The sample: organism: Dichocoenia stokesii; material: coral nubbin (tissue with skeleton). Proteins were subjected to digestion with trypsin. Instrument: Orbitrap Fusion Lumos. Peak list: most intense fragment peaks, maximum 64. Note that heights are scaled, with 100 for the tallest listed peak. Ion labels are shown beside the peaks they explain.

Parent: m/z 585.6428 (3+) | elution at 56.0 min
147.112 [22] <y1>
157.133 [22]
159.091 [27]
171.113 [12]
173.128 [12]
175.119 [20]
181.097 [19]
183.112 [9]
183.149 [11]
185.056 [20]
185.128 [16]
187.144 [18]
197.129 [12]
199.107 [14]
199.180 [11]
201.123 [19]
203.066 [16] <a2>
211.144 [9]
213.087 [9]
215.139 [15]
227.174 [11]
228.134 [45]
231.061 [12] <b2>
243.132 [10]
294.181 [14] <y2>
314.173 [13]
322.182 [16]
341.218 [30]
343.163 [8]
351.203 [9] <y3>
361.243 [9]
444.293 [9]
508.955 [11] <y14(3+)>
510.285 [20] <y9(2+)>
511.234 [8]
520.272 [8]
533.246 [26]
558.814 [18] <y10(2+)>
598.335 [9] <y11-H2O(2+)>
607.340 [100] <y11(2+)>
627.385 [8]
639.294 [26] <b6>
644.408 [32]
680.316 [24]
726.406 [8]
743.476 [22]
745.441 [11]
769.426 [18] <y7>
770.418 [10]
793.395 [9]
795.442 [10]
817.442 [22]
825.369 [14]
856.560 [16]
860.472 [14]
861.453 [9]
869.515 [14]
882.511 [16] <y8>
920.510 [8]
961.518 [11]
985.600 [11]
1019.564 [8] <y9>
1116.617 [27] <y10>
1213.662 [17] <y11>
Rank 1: DDPTLPPHLTAFVGFK [secure]
Mods: none
Formula: C83H123N19O23
Calculated mass: 1753.9039 Da
Precursor neutral mass: 1753.907 Da
Order taken from the database: P3-L5, T10-V13